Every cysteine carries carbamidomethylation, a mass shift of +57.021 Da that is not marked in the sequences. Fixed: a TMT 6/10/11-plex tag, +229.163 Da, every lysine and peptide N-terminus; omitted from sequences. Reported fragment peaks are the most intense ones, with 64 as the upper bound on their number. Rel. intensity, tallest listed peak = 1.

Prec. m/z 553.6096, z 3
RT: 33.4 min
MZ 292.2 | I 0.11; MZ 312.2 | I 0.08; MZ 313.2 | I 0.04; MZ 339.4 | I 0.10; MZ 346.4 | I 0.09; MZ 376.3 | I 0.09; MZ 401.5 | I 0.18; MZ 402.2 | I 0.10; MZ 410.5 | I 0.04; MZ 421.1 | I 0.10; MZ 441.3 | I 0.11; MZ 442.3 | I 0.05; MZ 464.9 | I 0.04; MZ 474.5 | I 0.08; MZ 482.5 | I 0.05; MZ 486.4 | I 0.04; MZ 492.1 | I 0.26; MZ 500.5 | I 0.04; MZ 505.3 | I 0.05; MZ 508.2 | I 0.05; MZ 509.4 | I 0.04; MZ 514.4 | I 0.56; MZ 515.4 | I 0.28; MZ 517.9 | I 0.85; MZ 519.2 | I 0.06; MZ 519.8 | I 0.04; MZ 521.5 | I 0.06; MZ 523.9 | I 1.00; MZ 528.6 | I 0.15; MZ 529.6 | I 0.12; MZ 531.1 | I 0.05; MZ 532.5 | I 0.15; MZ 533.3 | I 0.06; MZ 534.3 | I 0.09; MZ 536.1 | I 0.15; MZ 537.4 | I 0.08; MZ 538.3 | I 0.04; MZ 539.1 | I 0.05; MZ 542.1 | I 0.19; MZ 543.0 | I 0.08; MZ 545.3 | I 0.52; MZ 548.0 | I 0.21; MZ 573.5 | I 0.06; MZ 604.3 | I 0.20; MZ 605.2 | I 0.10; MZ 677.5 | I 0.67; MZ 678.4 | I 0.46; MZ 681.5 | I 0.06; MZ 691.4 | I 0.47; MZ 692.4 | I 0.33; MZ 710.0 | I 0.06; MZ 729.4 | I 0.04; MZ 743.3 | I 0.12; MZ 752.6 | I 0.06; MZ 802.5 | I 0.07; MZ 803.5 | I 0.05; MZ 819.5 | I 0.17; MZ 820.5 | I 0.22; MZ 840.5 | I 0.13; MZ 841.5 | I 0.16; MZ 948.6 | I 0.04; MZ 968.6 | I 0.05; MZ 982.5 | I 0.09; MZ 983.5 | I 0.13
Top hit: GNIYYQSYEHR - 0.99
Modified residues: only the fixed ones
Elemental formula: C72[13C]4H108N19[15N]O22
Theoretical neutral mass: 1657.8052 Da
Share of listed intensity explained: 36%
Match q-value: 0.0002
Protein: BCLAF1 and THRAP3 family member 3 (BCLAF3, A2AJT9)
Observed mass: 1657.807 Da
Order not shown by the fragments: G1-I3, H10-R11
Matched peaks:
MZ 292.2 | I 0.11 | ann n/a; MZ 312.2 | I 0.08 | ann y2; MZ 313.2 | I 0.04 | ann n/a; MZ 339.4 | I 0.10 | ann b4++; MZ 346.4 | I 0.09 | ann y5++; MZ 376.3 | I 0.09 | ann n/a; MZ 401.5 | I 0.18 | ann n/a; MZ 402.2 | I 0.10 | ann n/a; MZ 410.5 | I 0.04 | ann y6++; MZ 421.1 | I 0.10 | ann b5++; MZ 441.3 | I 0.11 | ann y3; MZ 442.3 | I 0.05 | ann y3 iso1; MZ 464.9 | I 0.04 | ann n/a; MZ 474.5 | I 0.08 | ann n/a; MZ 482.5 | I 0.05 | ann n/a; MZ 486.4 | I 0.04 | ann a3; MZ 492.1 | I 0.26 | ann y7++; MZ 500.5 | I 0.04 | ann n/a; MZ 505.3 | I 0.05 | ann n/a; MZ 508.2 | I 0.05 | ann n/a; MZ 509.4 | I 0.04 | ann n/a; MZ 514.4 | I 0.56 | ann b3; MZ 515.4 | I 0.28 | ann n/a; MZ 517.9 | I 0.85 | ann n/a; MZ 519.2 | I 0.06 | ann n/a; MZ 519.8 | I 0.04 | ann n/a; MZ 521.5 | I 0.06 | ann n/a; MZ 523.9 | I 1.00 | ann n/a; MZ 528.6 | I 0.15 | ann b7++; MZ 529.6 | I 0.12 | ann n/a; MZ 531.1 | I 0.05 | ann n/a; MZ 532.5 | I 0.15 | ann n/a; MZ 533.3 | I 0.06 | ann n/a; MZ 534.3 | I 0.09 | ann n/a; MZ 536.1 | I 0.15 | ann n/a; MZ 537.4 | I 0.08 | ann n/a; MZ 538.3 | I 0.04 | ann n/a; MZ 539.1 | I 0.05 | ann n/a; MZ 542.1 | I 0.19 | ann n/a; MZ 543.0 | I 0.08 | ann n/a; MZ 545.3 | I 0.52 | ann n/a; MZ 548.0 | I 0.21 | ann precursor-H2O+++; MZ 573.5 | I 0.06 | ann y8++; MZ 604.3 | I 0.20 | ann y4; MZ 605.2 | I 0.10 | ann y4 iso1; MZ 677.5 | I 0.67 | ann b4; MZ 678.4 | I 0.46 | ann n/a; MZ 681.5 | I 0.06 | ann n/a; MZ 691.4 | I 0.47 | ann y5; MZ 692.4 | I 0.33 | ann n/a; MZ 710.0 | I 0.06 | ann n/a; MZ 729.4 | I 0.04 | ann n/a; MZ 743.3 | I 0.12 | ann n/a; MZ 752.6 | I 0.06 | ann n/a; MZ 802.5 | I 0.07 | ann n/a; MZ 803.5 | I 0.05 | ann n/a; MZ 819.5 | I 0.17 | ann y6; MZ 820.5 | I 0.22 | ann n/a; MZ 840.5 | I 0.13 | ann b5; MZ 841.5 | I 0.16 | ann n/a; MZ 948.6 | I 0.04 | ann n/a; MZ 968.6 | I 0.05 | ann b6; MZ 982.5 | I 0.09 | ann y7; MZ 983.5 | I 0.13 | ann n/a

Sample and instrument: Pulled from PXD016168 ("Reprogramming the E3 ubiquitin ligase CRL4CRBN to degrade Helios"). Organism: Homo sapiens. Conditions of this sample: run type: fraction series; strain: Jurkat; material: cells; health: T-cell acute lymphoblastic leukemia cell line; time: 4 hours; tmt channels: vehicle (DMSO) x3, ALV1 1 µM, ALV2 1 µM; fraction: 18. The peptides result from digestion with trypsin. The fragmentation method was CID, and the measurements were made on Orbitrap Fusion Lumos. Expect fragment mass errors of up to 0.5 m/z.